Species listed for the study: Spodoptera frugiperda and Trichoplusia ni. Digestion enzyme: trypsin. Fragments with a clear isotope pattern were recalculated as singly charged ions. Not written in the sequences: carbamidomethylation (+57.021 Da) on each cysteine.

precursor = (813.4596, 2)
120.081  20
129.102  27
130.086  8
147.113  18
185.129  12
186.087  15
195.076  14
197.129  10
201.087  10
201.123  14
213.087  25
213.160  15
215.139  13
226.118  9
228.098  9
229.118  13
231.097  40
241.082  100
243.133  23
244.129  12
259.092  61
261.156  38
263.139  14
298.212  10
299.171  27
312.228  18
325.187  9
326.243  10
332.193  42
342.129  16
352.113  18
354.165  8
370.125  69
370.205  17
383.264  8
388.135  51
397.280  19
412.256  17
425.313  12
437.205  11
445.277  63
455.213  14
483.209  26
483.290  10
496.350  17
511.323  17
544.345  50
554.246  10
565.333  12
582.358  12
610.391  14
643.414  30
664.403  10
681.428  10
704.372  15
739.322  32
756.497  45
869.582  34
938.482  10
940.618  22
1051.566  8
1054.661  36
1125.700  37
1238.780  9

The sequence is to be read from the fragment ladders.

Given a precursor m/z of 813.4596 and a charge of 2+, the neutral mass equals 1624.905 Da.

y ions in order from the C-terminus, measured from water plus a proton (19.018):
y1 147.113: +128.095 = K
y2 261.156: +114.043 = N
y3 332.193: +71.037 = A
y4 445.277: +113.084 = L/I
y5 544.345: +99.068 = V
y6 643.414: +99.069 = V
y7 756.497: +113.083 = L/I
y8 869.582: +113.085 = L/I
y9 940.618: +71.036 = A
y10 1054.661: +114.043 = N
y11 1125.700: +71.039 = A
y12 1238.780: +113.080 = L/I
What is left from the last y ion to MH+: 387.13 = unidentified residues

Beginning at a proton (1.007), read the b ions from the N-terminus:
b2 259.092: +258.085 = a gap consistent with E + E
b3 388.135: +129.043 = E

Result: [258.085]ELANALLVVLANK, incomplete where a mass is shown. I and L are not distinguished.

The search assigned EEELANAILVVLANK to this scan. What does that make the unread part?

258.085 Da is EE, whose residues add up to 258.085.
Peptide mass: 1624.904 Da (calculated).

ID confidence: secure
Peak assignments: 129.102 [y1-H2O], 130.086 [y1-NH3], 147.113 [y1], 185.129 [internal LA], 186.087 [internal AN], 213.160 [internal LV], 215.139 [internal EL-CO], 231.097 [a2], 241.082 [b2-H2O], 243.133 [internal EL], 244.129 [y2-NH3], 259.092 [b2], 261.156 [y2], 298.212 [internal AIL], 299.171 [internal LAN], 312.228 [internal LVV], 326.243 [internal ILV], 332.193 [y3], 370.125 [b3-H2O], 370.205 [internal LANA], 383.264 [internal VVLA], 388.135 [b3], 397.280 [internal AILV], 412.256 [internal NAIL], 425.313 [internal ILVV], 445.277 [y4], 483.209 [b4-H2O], 544.345 [y5], 554.246 [b5-H2O], 643.414 [y6], 739.322 [b7-H2O], 756.497 [y7], 869.582 [y8], 940.618 [y9], 1054.661 [y10], 1125.700 [y11], 1238.780 [y12]